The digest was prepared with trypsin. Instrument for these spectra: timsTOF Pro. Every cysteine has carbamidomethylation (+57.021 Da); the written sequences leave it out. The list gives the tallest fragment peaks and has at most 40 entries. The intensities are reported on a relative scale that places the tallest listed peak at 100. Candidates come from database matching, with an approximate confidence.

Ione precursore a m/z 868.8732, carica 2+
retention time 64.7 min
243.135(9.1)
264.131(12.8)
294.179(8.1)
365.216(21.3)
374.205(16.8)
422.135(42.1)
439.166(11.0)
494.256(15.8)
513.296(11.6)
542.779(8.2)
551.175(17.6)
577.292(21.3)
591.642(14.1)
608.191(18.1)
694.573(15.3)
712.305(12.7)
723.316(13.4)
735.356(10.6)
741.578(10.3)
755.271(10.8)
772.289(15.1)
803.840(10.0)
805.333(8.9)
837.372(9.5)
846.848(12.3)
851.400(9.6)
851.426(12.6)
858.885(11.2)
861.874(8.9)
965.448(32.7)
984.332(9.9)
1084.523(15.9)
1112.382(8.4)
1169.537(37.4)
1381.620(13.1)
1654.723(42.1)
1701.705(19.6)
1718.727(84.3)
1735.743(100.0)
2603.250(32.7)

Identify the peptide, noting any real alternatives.
QYM[Oxidation]EGFNDELEAFK
Estimated probability: 99%

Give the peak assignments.
  264.131 a2
  294.179 y2
  365.216 y3
  422.135 b3-NH3
  439.166 b3
  494.256 y4
  551.175 b4-NH3
  608.191 b5-NH3
  723.316 y12²⁺
  755.271 b6-NH3
  772.289 b6
  851.426 y7
  965.448 y8
  984.332 b8-NH3
  1112.382 b9-H2O
  1169.537 y10
  1381.620 y12-CH4SO

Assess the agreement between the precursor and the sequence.
A theoretical m/z of 868.8773 puts the error at -4.7 ppm.

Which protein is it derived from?
Hsp90 co-chaperone Cdc37 (CDC37, Q5EAC6), residues 249 to 262.

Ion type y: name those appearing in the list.
y2, y3, y4, y7, y8, y10 and y12.